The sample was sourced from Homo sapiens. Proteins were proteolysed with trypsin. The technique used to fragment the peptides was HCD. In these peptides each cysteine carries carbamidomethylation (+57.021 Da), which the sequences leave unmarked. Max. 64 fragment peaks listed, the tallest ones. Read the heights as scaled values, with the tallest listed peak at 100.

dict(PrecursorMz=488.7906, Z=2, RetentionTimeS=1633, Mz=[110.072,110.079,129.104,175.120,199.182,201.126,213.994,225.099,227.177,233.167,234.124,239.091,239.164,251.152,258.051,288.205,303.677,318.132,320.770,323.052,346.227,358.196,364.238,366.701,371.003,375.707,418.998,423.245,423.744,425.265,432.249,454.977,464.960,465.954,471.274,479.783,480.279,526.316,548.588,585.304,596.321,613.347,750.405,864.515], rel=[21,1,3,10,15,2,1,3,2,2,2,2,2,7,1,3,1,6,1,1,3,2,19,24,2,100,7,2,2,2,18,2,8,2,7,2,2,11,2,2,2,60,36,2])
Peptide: LLHSTHIR - 99%
Mods: none
Explained intensity: 85%
Bond coverage: 7 of 7
Residues whose order the peaks leave open: none
Fragment matches: 175.120 (y1), 288.205 (y2), 425.265 (y3), 526.316 (y4), 613.347 (y5), 750.405 (y6), 375.707 (y6(2+)), 432.249 (y7(2+)), 227.177 (b2), 364.238 (b3), 596.321 (y5-NH3), 366.701 (y6-H2O(2+)), 423.245 (y7-H2O(2+)), 346.227 (b3-H2O), 199.182 (a2), 479.783 (prec-H2O(2+)), 480.279 (prec-NH3(2+)), 225.099 (int(HS)), 251.152 (int(LH)), 110.072 (imm(H)), 423.744 (y7-H2O(2+)+i)